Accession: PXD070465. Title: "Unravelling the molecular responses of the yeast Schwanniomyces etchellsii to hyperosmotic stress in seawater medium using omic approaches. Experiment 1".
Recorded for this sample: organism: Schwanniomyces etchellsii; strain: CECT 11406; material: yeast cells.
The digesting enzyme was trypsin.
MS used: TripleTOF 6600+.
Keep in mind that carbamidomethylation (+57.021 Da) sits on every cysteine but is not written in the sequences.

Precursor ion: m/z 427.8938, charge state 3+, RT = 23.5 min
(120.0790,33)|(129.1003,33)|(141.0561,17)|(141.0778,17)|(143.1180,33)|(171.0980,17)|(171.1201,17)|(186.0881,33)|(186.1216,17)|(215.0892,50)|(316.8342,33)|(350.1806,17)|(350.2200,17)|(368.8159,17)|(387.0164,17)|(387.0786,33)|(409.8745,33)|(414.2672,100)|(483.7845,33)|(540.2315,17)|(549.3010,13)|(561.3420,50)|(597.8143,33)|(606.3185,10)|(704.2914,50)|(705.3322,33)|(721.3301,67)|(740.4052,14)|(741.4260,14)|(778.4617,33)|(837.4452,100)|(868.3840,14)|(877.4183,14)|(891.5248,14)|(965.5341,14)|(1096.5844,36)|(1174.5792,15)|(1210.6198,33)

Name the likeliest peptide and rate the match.
ANMKFEFPGLK - confident, 99%

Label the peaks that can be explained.
y(4) at 414.2672 | y(7) at 837.4452 | b(6) at 721.3301 | y(5) at 561.3420 | b(6)-NH3 at 704.2914 | y(9) at 1096.5844 | Imm-F at 120.0790 | y(1)-H2O at 129.1003 | b(2) at 186.0881 | y(10) at 1210.6198 | b(7) at 868.3840 | y(8) at 965.5341

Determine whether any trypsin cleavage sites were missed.
Yes, 1: after K4.